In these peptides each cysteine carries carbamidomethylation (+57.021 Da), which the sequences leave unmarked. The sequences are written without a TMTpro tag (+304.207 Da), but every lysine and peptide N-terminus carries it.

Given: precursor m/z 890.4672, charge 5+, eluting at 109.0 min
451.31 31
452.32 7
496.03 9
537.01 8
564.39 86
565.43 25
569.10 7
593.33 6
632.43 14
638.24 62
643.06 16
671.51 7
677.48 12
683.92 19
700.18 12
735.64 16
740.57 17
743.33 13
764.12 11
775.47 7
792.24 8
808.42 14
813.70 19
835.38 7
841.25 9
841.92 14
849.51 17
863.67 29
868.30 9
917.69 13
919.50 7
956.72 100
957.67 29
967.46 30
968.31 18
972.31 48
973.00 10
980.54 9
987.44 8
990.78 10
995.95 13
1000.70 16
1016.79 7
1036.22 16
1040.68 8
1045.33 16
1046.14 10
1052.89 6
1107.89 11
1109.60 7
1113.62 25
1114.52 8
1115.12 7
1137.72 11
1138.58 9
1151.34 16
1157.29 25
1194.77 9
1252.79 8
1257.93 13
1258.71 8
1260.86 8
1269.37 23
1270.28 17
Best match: GDFLASLENDIKPAFGTNQEDYASYIMN(+0.98)GIIK
Match confidence: favoured
Observed mass: 4447.300 Da
Assigned peaks: 451.31 -> y1 +K; 564.39 -> y2 +I; 677.48 -> y3 +I; 849.51 -> y5 +N(+0.98)G; 980.54 -> y6 +M; 1269.37 -> y20(2+); 808.42 -> b5; 1137.72 -> b8 +SLE; 956.72 -> b12(2+); 1040.68 -> b14(2+) +PA; 1109.60 -> a8; 452.32 -> y1 iso1; 565.43 -> y2 iso1; 1138.58 -> b8 iso1

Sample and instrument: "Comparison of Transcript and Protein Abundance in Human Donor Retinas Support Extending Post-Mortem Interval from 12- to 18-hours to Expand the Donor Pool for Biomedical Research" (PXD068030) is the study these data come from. The sample material stems from Homo sapiens. Experimental condition: material: retina (macular punch inferior to fovea); mixed in multiplex: post-mortem interval 12 h and 18 h, 7 donors; fraction: high pH fraction 30% acetonitrile. Digestion was done with trypsin. MS/MS on Orbitrap Eclipse, fragmentation by CID. Fragments were measured at unit resolution, so match them within 0.5 m/z.